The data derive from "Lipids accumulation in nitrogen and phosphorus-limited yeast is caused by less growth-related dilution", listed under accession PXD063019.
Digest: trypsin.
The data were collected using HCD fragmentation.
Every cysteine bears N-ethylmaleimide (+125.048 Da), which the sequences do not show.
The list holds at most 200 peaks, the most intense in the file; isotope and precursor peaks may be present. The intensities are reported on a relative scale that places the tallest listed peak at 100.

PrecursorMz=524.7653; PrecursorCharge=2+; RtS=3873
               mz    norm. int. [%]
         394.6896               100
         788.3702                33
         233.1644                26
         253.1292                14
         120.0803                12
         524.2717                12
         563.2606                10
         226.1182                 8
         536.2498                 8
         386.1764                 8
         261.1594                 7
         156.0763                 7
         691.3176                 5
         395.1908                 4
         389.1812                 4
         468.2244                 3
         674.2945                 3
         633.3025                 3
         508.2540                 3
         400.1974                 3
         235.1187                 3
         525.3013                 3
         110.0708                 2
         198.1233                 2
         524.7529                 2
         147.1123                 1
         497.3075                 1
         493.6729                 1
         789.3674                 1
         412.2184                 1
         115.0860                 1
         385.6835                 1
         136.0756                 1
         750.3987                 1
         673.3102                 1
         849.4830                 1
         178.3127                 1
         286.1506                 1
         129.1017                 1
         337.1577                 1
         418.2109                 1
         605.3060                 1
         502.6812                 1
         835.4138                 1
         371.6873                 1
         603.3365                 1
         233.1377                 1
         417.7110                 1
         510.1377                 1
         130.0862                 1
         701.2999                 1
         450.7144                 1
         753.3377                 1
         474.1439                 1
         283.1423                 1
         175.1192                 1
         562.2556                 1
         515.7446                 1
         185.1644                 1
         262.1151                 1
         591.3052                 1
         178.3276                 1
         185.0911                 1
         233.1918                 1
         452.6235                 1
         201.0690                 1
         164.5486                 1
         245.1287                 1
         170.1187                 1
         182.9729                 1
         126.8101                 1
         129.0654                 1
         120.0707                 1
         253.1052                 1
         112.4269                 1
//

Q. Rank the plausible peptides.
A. LFPQYFPH
Reliability: high

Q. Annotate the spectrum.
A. 156.0763 [y1], 253.1292 [y2], 400.1974 [y3], 563.2606 [y4], 691.3176 [y5], 788.3702 [y6], 394.6896 [y6++], 468.2244 [y7++], 261.1594 [b2], 235.1187 [y2-H2O], 674.2945 [y5-NH3], 386.1764 [y6-NH3++], 233.1644 [a2], 198.1233 [int PQ-CO], 226.1182 [int PQ], 245.1287 [int FP], 389.1812 [int PQY], 536.2498 [int FPQY], 633.3025 [int PQYFP], 110.0708 [imm. H], 120.0803 [imm. F], 136.0756 [imm. Y], 395.1908 [y6++ M+1], 789.3674 [y6 M+1]

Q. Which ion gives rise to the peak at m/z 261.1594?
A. m/z 261.1594 is identified as b2, representing the first 2 residues (LF), charge 1+.

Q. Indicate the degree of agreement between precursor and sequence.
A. From the calculated m/z, 524.7662, an error of -1.7 ppm follows.